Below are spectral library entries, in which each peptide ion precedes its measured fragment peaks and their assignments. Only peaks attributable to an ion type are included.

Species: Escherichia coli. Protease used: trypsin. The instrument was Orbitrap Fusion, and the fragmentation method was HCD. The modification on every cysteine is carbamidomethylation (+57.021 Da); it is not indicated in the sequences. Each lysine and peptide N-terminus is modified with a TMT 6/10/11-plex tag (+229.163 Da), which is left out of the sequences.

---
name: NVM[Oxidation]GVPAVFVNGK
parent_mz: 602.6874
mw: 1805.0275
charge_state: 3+
peakList:
- [120.081, 34, "immonium F"]
- [344.219, 12, "b1"]
- [376.282, 19, "y1"]
- [433.303, 44, "y2"]
- [443.287, 27, "b2"]
- [530.320, 15, "y3-NH3"]
- [547.346, 90, "y3"]
- [583.344, 12, "b4-CH4SO"]
- [590.323, 13, "b3"]
- [646.414, 31, "y4"]
- [647.345, 50, "b4"]
- [682.415, 29, "b5-CH4SO"]
- [718.420, 17, "a5"]
- [746.412, 100, "b5"]
- [793.482, 34, "y5"]
- [850.504, 14, "b7-CH4SO"]
- [914.502, 34, "b7"]
- [1013.569, 35, "b8"]
Estimated probability: 99%

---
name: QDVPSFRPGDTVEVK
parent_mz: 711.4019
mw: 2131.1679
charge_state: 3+
peakList:
- [270.108, 9, "int. PGD"]
- [330.240, 9, "a1"]
- [358.235, 17, "b1"]
- [376.282, 31, "y1"]
- [473.262, 94, "b2"]
- [475.350, 27, "y2"]
- [530.296, 27, "b7^2+"]
- [537.309, 8, "y8^2+"]
- [572.330, 46, "b3"]
- [604.393, 23, "y3"]
- [664.846, 100, "b10^2+"]
- [703.461, 11, "y4"]
- [705.397, 15, "precursor-H2O^3+"]
- [756.415, 12, "b5"]
- [780.935, 37, "y12^2+"]
- [804.508, 55, "y5"]
- [829.426, 22, "b13^2+"]
- [830.470, 84, "y13^2+"]
- [878.962, 7, "b14^2+"]
- [887.977, 24, "y14^2+"]
- [1042.557, 15, "b7-NH3"]
- [1073.609, 33, "y8"]
Estimated probability: 99%

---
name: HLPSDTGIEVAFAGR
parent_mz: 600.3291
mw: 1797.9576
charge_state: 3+
peakList:
- [120.081, 21, "immonium F"]
- [175.119, 21, "y1"]
- [191.117, 12, "int. AF-CO"]
- [219.112, 11, "int. AF"]
- [300.154, 13, "int. GIE"]
- [303.177, 20, "y3"]
- [339.240, 12, "a1"]
- [367.235, 81, "b1"]
- [390.219, 19, "b5^2+"]
- [431.738, 23, "y8^2+"]
- [440.742, 11, "b6^2+"]
- [450.245, 42, "y4"]
- [452.324, 13, "a2"]
- [460.248, 43, "y9^2+"]
- [469.253, 60, "b7^2+"]
- [480.319, 100, "b2"]
- [521.282, 79, "y5"]
- [620.350, 58, "y6"]
- [731.382, 12, "y7-H2O"]
- [749.393, 74, "y7"]
- [779.430, 18, "b5"]
- [862.476, 13, "y8"]
- [919.496, 27, "y9"]
- [937.498, 38, "b7"]
Estimated probability: 99%